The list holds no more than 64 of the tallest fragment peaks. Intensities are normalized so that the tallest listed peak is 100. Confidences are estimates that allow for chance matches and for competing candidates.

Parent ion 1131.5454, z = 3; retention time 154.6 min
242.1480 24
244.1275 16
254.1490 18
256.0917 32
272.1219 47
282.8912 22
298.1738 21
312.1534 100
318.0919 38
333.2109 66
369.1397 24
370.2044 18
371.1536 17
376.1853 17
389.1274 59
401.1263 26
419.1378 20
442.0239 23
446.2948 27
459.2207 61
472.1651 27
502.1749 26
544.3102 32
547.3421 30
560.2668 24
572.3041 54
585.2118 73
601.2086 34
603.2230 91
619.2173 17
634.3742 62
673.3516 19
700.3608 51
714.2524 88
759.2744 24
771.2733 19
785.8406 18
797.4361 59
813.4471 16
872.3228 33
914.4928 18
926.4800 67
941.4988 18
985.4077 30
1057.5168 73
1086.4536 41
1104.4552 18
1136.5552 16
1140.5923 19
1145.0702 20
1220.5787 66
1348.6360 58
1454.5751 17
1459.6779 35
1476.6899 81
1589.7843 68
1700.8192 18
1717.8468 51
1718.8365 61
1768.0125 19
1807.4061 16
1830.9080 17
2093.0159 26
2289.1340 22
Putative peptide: (ac)-AASDDTEGTLTPVDFIQLQQYMEYSTLSVK
Confidence: 99%
Other possibilities: -
Mods: acetylation on the N-terminus | Chemical formula: C149H230N34O54S | Calculated monoisotopic mass: 3391.6017 Da | Precursor error: +3.7 ppm | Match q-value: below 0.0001 | Protein's organism: Sparus aurata | Observed mass: 3391.614 Da
Peak labels: internal-IQ 242.1480; a3 244.1275; b3 272.1219; internal-TPV 298.1738; internal-PVD 312.1534; internal-SDD 318.0919; y3 333.2109; b4-H2O 369.1397; internal-QLQ 370.2044; internal-DFI 376.1853; internal-ASDD 389.1274; internal-SDDT 419.1378; y4 446.2948; internal-PVDF 459.2207; b5 502.1749; y5 547.3421; internal-PVDFI 572.3041; b6-H2O 585.2118; b6 603.2230; y6 634.3742; internal-PVDFIQ 700.3608; b7-H2O 714.2524; b8-H2O 771.2733; y7 797.4361; b9-H2O 872.3228; y8 926.4800; b10-H2O 985.4077; y9 1057.5168; b11-H2O 1086.4536; b11 1104.4552; y19-NH3^2+ 1136.5552; y19^2+ 1145.0702; y10 1220.5787; y11 1348.6360; y12-NH3 1459.6779; y12 1476.6899; y13 1589.7843; y14-NH3 1700.8192; y14 1717.8468; y14 isotope 1718.8365; y15 1830.9080; y17 2093.0159; y19 2289.1340

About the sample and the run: Organism(s): Sparus aurata. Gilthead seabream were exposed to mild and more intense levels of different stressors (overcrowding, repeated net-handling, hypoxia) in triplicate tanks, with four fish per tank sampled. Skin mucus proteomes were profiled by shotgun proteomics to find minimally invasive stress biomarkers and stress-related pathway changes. Conditions of this sample: material: skin mucus; treatment: hypoxia. The enzyme used for digestion was trypsin. The instrument was Q Exactive.